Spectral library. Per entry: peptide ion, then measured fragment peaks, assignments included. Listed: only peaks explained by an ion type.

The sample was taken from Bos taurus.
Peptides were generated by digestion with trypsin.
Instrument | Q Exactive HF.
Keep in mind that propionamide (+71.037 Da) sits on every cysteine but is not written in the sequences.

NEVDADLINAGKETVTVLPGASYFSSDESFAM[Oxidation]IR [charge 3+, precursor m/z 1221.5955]
288.203:77 [y2]
343.161:172 [b3]
458.195:94 [b4]
726.850:103 [b14-H2O^2+]
735.853:82 [b14^2+]
740.364:76 [y6]
757.338:146 [b7]
805.415:77 [y7-CH4SO]
826.912:241 [b16-H2O^2+]
835.904:91 [b16^2+]
858.894:115 [y16-CH4SO^2+]
869.419:118 [y7]
870.419:188 [b8]
876.445:102 [b17-H2O^2+]
890.897:598 [y16^2+]
947.428:187 [y17^2+]
984.453:111 [b9]
1055.506:110 [b10]
1071.481:160 [y9]
1094.510:98 [b11-H2O]
1158.508:238 [y10]
1241.582:110 [y11-CH4SO]
1305.593:252 [y11]
1468.629:111 [y12]
1491.668:101 [y13-CH4SO]
1555.680:169 [y13]
1569.763:85 [b15]
1683.740:81 [y15]
1716.794:523 [y16-CH4SO]
1769.870:86 [b17]
1780.785:1000 [y16]
1829.866:99 [y17-CH4SO]
1882.983:225 [b18]
1893.882:164 [y17]
Reliability: 90%

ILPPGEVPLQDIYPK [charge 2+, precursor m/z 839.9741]
129.102:104 [y1-H2O]
136.076:328 [imm(Y)]
147.112:53 [y1]
169.134:70 [internal-VP-CO]
197.128:77 [internal-VP]
199.180:75 [a2]
226.155:66 [y2-H2O]
227.175:64 [b2]
244.165:454 [y2]
381.177:72 [internal-PPGE]
407.230:62 [y3]
480.241:92 [internal-PPGEV]
520.313:80 [y4]
678.358:66 [y12^2+]
726.888:1000 [y13^2+]
973.528:173 [y8]
1258.661:70 [y11]
1355.706:64 [y12]
Reliability: 99%

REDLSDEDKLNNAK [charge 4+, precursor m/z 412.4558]
129.102:676 [y1-H2O]
130.087:235 [y1-NH3]
147.113:366 [y1]
286.152:123 [b2]
401.177:1000 [b3]
446.233:144 [y4]
457.241:213 [y8-H2O^2+]
514.264:267 [b4]
523.759:156 [y9^2+]
559.323:122 [y5]
567.273:149 [y10^2+]
Reliability: 99%